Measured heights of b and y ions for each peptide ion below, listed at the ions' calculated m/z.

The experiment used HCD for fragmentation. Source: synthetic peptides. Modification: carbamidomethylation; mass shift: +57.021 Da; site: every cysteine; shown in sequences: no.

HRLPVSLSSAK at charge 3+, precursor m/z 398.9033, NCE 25
147.113[0.340] y1
147.587[0.050] b2²⁺
204.129[0.160] b3²⁺
218.150[0.110] y2
252.656[0.560] b4²⁺
253.153[0.140] y5²⁺
294.167[0.110] b2
296.669[0.030] y6²⁺
302.190[0.690] b5²⁺
305.182[0.120] y3
345.706[0.400] b6²⁺
346.203[0.140] y7²⁺
392.214[0.580] y4
394.729[0.090] y8²⁺
402.248[0.320] b7²⁺
407.251[0.260] b3
445.764[0.270] b8²⁺
451.271[0.020] y9²⁺
489.280[0.130] b9²⁺
505.298[0.240] y5
524.799[0.070] b10²⁺
529.322[0.150] y10²⁺
592.330[1.000] y6
603.373[0.150] b5
690.405[0.120] b6
691.398[0.120] y7
788.451[0.030] y8
803.489[0.050] b7
890.521[0.020] b8
977.553[0.010] b9

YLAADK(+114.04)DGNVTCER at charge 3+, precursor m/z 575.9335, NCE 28
175.119[0.060] y1
277.155[0.450] b2
304.162[0.050] y2
332.658[0.010] y5²⁺
348.192[0.120] b3
464.192[0.210] y3
531.746[0.020] b9²⁺
565.240[0.730] y4
596.772[0.170] y9²⁺
654.286[0.240] y10²⁺
664.308[0.220] y5
689.804[0.290] y11²⁺
725.323[1.000] y12²⁺
778.351[0.100] y6
781.865[0.180] y13²⁺
835.373[0.290] y7
950.400[0.340] y8
1062.485[0.020] b9
1192.537[0.020] y9
1307.564[0.020] y10

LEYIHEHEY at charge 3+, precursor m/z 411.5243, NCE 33
182.081[0.671] y1
243.134[0.288] b2
311.124[0.055] y2
357.646[0.603] y5²⁺
406.197[0.068] b3
414.188[0.233] y6²⁺
448.183[1.000] y3
495.719[0.192] y7²⁺
526.246[0.068] b8²⁺
577.225[0.356] y4
714.284[0.904] y5
785.383[0.041] b6
827.368[0.301] y6

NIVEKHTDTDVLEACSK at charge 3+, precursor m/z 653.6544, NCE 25
147.113[0.030] y1
234.145[0.170] y2
354.173[0.100] y6²⁺
394.175[0.110] y3
403.707[0.050] y7²⁺
411.727[0.030] b7²⁺
465.213[0.390] y4
469.241[0.160] b8²⁺
511.745[0.040] y9²⁺
519.764[0.050] b9²⁺
577.278[0.400] b10²⁺
584.340[0.030] b5
594.255[0.800] y5
626.812[0.610] b11²⁺
683.354[0.240] b12²⁺
688.312[0.150] y12²⁺
707.339[1.000] y6
721.399[0.030] b6
747.875[0.080] b13²⁺
783.394[0.040] b14²⁺
806.408[0.300] y7
863.409[0.040] b15²⁺
921.435[0.160] y8
922.957[0.060] y16²⁺
937.474[0.070] b8
1022.482[0.150] y9
1038.521[0.030] b9
1137.509[0.060] y10
1153.548[0.110] b10
1238.557[0.050] y11
1252.617[0.110] b11
1375.616[0.060] y12

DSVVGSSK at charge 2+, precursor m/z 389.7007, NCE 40
147.113[0.680] y1
203.066[0.340] b2
234.145[0.750] y2
302.135[0.030] b3
321.177[0.370] y3
378.198[1.000] y4
477.267[0.720] y5
576.335[0.100] y6

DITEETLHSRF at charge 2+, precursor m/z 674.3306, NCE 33
166.086[0.060] y1
229.118[0.740] b2
322.187[0.120] y2
330.166[0.300] b3
380.709[0.070] y6²⁺
409.219[0.590] y3
445.230[0.160] y7²⁺
459.209[0.080] b4
509.751[0.170] y8²⁺
546.278[0.880] y4
560.275[0.920] y9²⁺
588.251[0.060] b5
591.791[0.090] b10²⁺
616.817[0.080] y10²⁺
659.362[0.470] y5
689.299[0.060] b6
760.410[0.760] y6
889.453[0.760] y7
939.442[0.030] b8
1018.495[0.600] y8
1119.543[1.000] y9

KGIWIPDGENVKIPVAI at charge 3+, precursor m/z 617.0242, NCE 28
132.102[1.000] y1
203.139[0.716] y2
299.208[0.080] b3
399.260[0.148] y4
485.287[0.159] b4
598.371[0.773] b5
605.317[0.068] b11²⁺
640.439[0.125] y6
669.364[0.091] b12²⁺
725.906[0.705] b13²⁺
774.433[0.102] b14²⁺
810.451[0.250] b7
823.967[0.591] b15²⁺
859.485[0.534] b16²⁺
867.472[0.057] b8
996.515[0.080] b9
1110.558[0.080] b10
1209.626[0.193] b11

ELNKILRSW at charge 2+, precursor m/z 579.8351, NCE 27
205.097[0.158] y1
243.140[0.211] b4²⁺
292.129[0.105] y2
357.177[0.105] b3
401.750[0.105] y6²⁺
434.274[0.105] b7²⁺
448.230[0.263] y3
458.772[0.631] y7²⁺
477.790[0.263] b8²⁺
485.272[0.105] b4
515.314[0.263] y8²⁺
561.314[0.895] y4
598.356[0.158] b5
674.398[1.000] y5
711.440[0.053] b6
802.493[0.316] y6
916.536[0.474] y7
954.573[0.053] b8

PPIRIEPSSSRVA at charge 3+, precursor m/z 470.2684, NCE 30
352.190[0.030] y7²⁺
353.716[0.060] b6²⁺
432.257[0.020] y4
519.289[0.020] y5
606.321[0.030] y6
607.846[0.060] y11²⁺
656.373[1.000] y12²⁺
703.373[0.070] y7
706.425[0.010] b6

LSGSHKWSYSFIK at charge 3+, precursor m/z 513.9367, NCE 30
147.113[0.170] y1
201.123[0.100] b2
260.197[0.080] y2
407.265[0.030] y3
482.236[0.010] b5
494.297[0.040] y4
529.787[0.020] y8²⁺
567.272[0.010] b10²⁺
598.317[0.120] y9²⁺
610.331[0.020] b6
640.807[0.060] b11²⁺
641.833[0.030] y10²⁺
657.361[0.040] y5
670.343[0.360] y11²⁺
713.859[1.000] y12²⁺
744.393[0.110] y6
796.410[0.010] b7
930.472[0.180] y7
1058.567[0.070] y8
1280.606[0.030] b11

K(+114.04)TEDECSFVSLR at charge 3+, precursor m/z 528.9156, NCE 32
175.119[0.240] y1
288.203[0.120] y2
344.193[0.050] b2
359.156[0.070] b5²⁺
375.235[0.720] y3
473.235[0.060] b3
474.303[1.000] y4
588.262[0.190] b4
621.372[0.550] y5
708.404[0.570] y6
717.305[0.240] b5
868.435[0.080] y7
877.336[0.060] b6
964.368[0.110] b7
1111.436[0.040] b8

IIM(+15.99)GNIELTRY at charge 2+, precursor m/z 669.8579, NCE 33
182.081[0.180] y1
227.175[0.300] b2
338.182[0.090] y2
374.211[0.140] b3
439.230[0.120] y3
545.275[0.040] b5
552.314[0.260] y4
556.774[0.100] y9²⁺
613.316[0.100] y10²⁺
681.357[0.400] y5
794.441[0.200] y6
908.484[0.130] y7
965.505[1.000] y8
1112.541[0.570] y9

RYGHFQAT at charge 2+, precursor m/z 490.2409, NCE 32
120.066[0.150] y1
191.103[0.050] y2
257.630[0.200] b4²⁺
302.148[0.020] y5²⁺
319.161[0.020] y3
320.172[0.020] b2
331.164[0.250] b5²⁺
377.193[0.060] b3
395.193[0.940] b6²⁺
430.712[0.220] b7²⁺
514.252[1.000] b4
661.320[0.540] b5
789.379[0.110] b6
860.416[0.010] b7